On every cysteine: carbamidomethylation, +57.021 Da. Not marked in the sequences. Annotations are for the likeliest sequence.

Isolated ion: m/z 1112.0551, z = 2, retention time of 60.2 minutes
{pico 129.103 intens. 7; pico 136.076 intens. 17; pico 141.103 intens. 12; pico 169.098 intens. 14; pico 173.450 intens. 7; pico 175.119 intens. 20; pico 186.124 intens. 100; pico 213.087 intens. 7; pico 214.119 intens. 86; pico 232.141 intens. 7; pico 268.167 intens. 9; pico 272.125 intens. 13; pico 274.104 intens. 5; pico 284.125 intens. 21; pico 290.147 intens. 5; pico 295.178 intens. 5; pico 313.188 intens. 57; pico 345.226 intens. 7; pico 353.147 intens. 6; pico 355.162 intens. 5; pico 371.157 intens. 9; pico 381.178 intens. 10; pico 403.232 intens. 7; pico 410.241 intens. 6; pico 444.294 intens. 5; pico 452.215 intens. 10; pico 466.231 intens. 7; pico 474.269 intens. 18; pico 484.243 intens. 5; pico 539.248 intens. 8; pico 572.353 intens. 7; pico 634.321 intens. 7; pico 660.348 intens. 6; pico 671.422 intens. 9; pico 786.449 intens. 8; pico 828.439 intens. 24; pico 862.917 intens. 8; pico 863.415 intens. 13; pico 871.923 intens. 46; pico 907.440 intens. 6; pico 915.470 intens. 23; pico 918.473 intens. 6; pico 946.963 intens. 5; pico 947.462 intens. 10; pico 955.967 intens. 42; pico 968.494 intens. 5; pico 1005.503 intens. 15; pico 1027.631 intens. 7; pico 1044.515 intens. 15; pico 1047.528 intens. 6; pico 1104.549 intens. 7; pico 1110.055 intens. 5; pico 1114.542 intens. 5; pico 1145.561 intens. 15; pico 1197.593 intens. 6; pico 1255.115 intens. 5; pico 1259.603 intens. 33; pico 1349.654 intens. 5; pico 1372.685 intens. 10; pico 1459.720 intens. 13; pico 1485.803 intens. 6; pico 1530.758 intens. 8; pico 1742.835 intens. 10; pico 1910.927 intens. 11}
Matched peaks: y_1 = 175.12, y_2 = 290.15, y_3 = 403.23, y_4 = 474.27, y_5 = 660.35, y_7 = 828.44, y_8 = 915.47, y_9 = 1044.52, y_10 = 1145.56, y_11 = 1259.60, y_12 = 1372.69, y_13 = 1459.72, y_14 = 1530.76, y_16 = 1742.84, y_16 2+ = 871.92, y_17 2+ = 907.44, y_18 = 1910.93, y_18 2+ = 955.97, y_19 2+ = 1005.50, b_2 = 214.12, b_3 = 313.19, b_4 = 410.24, y_16-H2O 2+ = 862.92, y_16-NH3 2+ = 863.42, y_18-H2O 2+ = 946.96, y_18-NH3 2+ = 947.46, b_3-H2O = 295.18, a_2 = 186.12, int. PA-CO = 141.10, int. PA = 169.10, int. PD = 213.09, int. VPA = 268.17, int. DAS = 274.10, int. APD = 284.13, int. APDA = 355.16, int. PDAS = 371.16, int. PAPD = 381.18, int. PAPDA = 452.22, int. PDASI = 484.24, int. PAPDAS = 539.25
Peptide matches:
1. NVVPAPDASINTESPAWALDR: 0.99
PTMs: none | Theoretical neutral mass: 2222.0968 Da | Share of listed intensity explained: 81% | Cleavages seen: 17 of 20 | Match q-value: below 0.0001 | Precursor neutral mass: 2222.096 Da

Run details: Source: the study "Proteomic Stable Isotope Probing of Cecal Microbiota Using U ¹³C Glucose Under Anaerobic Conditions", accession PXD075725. The sample: organism: mouse cecal microbiota; treatment: 100% U-13C glucose labelling; medium: deoxygenated M9 medium with 0.3 g/L sodium thioglycolate; setting: anaerobic incubation. Proteolytic enzyme: trypsin. Mass spectrometer Orbitrap Fusion Lumos, fragmentation HCD.